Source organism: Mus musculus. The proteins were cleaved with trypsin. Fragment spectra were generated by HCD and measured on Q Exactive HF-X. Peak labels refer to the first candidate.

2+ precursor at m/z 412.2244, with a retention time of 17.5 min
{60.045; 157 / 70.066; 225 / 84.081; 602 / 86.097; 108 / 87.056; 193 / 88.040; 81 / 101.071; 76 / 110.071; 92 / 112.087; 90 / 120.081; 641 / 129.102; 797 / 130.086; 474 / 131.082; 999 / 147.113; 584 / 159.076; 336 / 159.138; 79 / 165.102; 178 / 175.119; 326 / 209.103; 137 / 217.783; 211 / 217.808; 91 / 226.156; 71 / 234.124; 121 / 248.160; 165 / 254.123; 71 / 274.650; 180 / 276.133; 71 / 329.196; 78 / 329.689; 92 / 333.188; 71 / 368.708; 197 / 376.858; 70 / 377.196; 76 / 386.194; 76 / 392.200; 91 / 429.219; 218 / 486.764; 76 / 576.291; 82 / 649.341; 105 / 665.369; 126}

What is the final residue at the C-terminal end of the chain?
K, lysine.

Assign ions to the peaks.
60.045 [a1], 84.081 [Imm-K-17], 87.056 [Imm-N], 112.087 [Imm-R-17], 120.081 [Imm-F], 129.102 [y1-18], 130.086 [y1-17], 131.082 [a2], 147.113 [y1], 159.076 [b2], 248.160 [y2], 333.188 [y5(2+)], 368.708 [y6(2+)], 429.219 [b4], 576.291 [b5], 665.369 [y5]

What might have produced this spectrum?
SANRFTK, probability 0.95

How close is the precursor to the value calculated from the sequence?
We calculate m/z 412.2247, so the error is -0.7 ppm.

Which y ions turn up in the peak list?
y1, y2, y5 and y6.

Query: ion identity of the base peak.
The peak at m/z 131.082 is a2: the first 2 residues (SA), charge 1+, minus CO.

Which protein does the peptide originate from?
E3 ubiquitin-protein ligase MYCBP2 (Mycbp2, Q7TPH6), residues 1721 to 1727.